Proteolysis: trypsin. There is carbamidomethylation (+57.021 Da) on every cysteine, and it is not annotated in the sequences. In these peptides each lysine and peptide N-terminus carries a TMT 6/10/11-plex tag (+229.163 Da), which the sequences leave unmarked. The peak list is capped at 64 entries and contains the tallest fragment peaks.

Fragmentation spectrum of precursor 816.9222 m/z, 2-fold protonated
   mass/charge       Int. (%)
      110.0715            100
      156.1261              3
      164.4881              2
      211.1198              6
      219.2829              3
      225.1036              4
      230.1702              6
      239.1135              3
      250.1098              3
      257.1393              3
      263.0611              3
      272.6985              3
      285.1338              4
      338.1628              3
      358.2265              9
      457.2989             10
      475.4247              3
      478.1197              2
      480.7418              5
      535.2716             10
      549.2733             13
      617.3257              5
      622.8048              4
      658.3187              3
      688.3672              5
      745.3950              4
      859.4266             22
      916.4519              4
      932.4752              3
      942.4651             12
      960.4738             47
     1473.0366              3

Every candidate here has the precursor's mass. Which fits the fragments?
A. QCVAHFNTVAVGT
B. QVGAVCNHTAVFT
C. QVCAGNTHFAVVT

Best fit: C

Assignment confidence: secure, 99%
What each peak is: Imm-H = 110.0715; b_7 = 960.4738; b_6 = 859.4266; b_8^2 = 549.2733; b_7-18 = 942.4651; b_2 = 457.2989; b_1 = 358.2265; internal-TH-28 = 211.1198; cleaved tag = 230.1702; b_3 = 617.3257; b_4 = 688.3672; b_5 = 745.3950; b_9^2 = 622.8048; internal-HF = 285.1338; b_10^2 = 658.3187; internal-TH = 239.1135; a_7 = 932.4752; internal-HF-28 = 257.1393